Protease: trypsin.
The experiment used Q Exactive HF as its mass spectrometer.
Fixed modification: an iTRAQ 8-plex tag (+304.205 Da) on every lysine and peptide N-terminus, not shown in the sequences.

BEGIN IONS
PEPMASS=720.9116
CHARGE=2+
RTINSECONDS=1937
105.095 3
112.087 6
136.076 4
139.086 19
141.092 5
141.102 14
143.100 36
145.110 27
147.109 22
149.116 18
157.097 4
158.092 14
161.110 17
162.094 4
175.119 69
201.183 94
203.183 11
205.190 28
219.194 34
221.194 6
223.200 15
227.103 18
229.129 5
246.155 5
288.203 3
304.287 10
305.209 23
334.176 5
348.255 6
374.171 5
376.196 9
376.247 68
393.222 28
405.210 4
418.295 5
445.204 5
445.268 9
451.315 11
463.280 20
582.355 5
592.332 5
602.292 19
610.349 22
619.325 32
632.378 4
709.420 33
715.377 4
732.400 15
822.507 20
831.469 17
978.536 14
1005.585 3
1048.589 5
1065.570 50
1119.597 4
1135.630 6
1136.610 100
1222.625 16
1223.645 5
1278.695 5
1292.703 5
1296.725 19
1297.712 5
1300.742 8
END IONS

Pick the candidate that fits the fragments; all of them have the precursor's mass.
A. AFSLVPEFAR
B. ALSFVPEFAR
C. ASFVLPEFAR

Final answer: C, ASFVLPEFAR. Matching b and y ions: 10 for A, 8 for B and 14 for C.

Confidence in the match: very high, 99%
Identified fragments:
y1	175.119
b1	376.247
y9	1065.570
b4	709.420
y5	619.325
y3	393.222
tag ion	305.209
b3	610.349
b5	822.507
b2	463.280
y5-NH3	602.292
internal-PE	227.103
y7	831.469
y6	732.400
y1-NH3	158.092
y8	978.536
y3-NH3	376.196
b2-H2O	445.268
a1	348.255
immonium R-NH3	112.087
b3-H2O	592.332
y2	246.155
y2-NH3	229.129
internal-PEF	374.171
a3	582.355
b7	1048.589
internal-SFV	334.176
internal-PEFA	445.204
y6-NH3	715.377